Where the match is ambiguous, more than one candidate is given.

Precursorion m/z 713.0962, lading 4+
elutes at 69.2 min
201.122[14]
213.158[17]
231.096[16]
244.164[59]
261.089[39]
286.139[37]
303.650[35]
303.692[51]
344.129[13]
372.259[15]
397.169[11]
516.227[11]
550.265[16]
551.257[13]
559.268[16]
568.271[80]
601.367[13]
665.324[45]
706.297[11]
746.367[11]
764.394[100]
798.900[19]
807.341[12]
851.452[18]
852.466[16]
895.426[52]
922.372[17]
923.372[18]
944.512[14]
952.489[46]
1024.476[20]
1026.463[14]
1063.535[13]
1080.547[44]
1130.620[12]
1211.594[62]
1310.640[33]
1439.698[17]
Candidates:
* KFYEPVMETEGVEVMQTSYQTKPK: 0.90
Modified residues: none | Chemical formula: C127H197N29O41S2 | Theoretical neutral mass: 2848.3663 Da | Precursor mass error: -3.7 ppm | Share of listed intensity explained: 69% | Bonds covered: 13 of 23 | Protein: ATP-dependent helicase/nuclease subunit A (addA, Q8DT76) | Neutral mass: 2848.356 Da
Ions assigned: 244.164 (y2) | 372.259 (y3) | 601.367 (y5) | 201.122 (y5+++) | 851.452 (y7) | 952.489 (y8) | 1080.547 (y9) | 1211.594 (y10) | 1439.698 (y12) | 568.271 (b4) | 665.324 (b5) | 764.394 (b6) | 895.426 (b7) | 1024.476 (b8) | 1063.535 (y9-NH3) | 550.265 (b4-H2O) | 551.257 (b4-NH3) | 746.367 (b6-H2O) | 231.096 (int. ET) | 261.089 (int. ME) | 286.139 (int. EGV)

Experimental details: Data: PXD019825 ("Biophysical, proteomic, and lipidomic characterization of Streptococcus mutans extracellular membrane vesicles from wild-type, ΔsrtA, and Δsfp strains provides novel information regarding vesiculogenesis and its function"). The sample comes from Streptococcus mutans serotype C. The sample: material: cytoplasmic membrane; medium: Terleckyj defined medium; genotype: wild type. Proteins were digested with trypsin. Data were collected on Q Exactive HF.